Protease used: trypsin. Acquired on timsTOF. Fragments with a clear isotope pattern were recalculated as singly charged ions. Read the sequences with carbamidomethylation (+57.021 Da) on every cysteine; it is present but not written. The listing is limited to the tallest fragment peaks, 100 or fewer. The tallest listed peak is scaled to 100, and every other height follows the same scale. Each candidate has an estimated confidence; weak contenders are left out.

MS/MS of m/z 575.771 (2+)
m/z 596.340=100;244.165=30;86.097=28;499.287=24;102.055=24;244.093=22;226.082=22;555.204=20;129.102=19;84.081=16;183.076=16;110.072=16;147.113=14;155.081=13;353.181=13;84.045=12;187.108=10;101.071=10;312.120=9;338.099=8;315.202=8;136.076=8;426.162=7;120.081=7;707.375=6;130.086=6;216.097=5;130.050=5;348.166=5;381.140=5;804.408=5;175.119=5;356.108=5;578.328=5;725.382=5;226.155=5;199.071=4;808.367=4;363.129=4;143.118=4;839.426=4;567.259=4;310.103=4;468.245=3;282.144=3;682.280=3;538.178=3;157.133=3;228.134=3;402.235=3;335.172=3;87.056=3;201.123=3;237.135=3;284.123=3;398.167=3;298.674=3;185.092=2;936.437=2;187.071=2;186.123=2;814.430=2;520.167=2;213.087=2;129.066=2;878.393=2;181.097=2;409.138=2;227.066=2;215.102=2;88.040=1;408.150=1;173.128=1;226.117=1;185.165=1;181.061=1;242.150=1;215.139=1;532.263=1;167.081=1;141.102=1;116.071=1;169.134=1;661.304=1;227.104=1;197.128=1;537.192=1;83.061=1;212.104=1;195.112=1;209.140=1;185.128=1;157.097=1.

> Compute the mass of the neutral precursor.
First m/z − 1.00728, then × 2: 1149.527 Da.

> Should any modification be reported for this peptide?
Yes. To report: cyclisation to pyroglutamate on the N-terminus.

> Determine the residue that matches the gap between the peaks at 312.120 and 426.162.
Peak-to-peak difference 114.042; matches asparagine (N), residue mass 114.043.

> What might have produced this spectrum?
1) [Gln->pyro-Glu]-QAENEPPSAPK - 99%

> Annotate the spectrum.
- y1, 147.11
- y2, 244.17
- y3, 315.20
- y4, 402.24
- y5, 499.29
- y6, 596.34
- y6^2, 298.67
- y7, 725.38
- y8, 839.43
- b2, 183.08
- b3, 312.12
- b4, 426.16
- b5, 555.20
- y1-18, 129.10
- y1-17, 130.09
- y2-18, 226.16
- y6-18, 578.33
- y7-18, 707.38
- b4-18, 408.15
- b4-17, 409.14
- b5-18, 537.19
- b5-17, 538.18
- a1, 84.05
- a2, 155.08
- a3, 284.12
- a4, 398.17
- precursor-17^2, 567.26
- int(PS-28), 157.10
- int(PS-18), 167.08
- int(PS), 185.09
- int(PP), 195.11
- int(EN-28), 216.10
- int(EN-18), 226.08
- int(EP), 227.10
- int(EN), 244.09
- int(PPS), 282.14
- int(PPSA), 353.18
- imm K-17, 84.08
- imm N, 87.06
- imm Q, 101.07
- imm E, 102.06

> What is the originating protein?
Secretogranin-2 (Scg2, Q03517), residues 122 to 132.

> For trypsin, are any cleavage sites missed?
There are none.

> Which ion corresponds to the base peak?
For m/z 596.340, the assignment is y6: the last 6 residues (PPSAPK), charge 1+.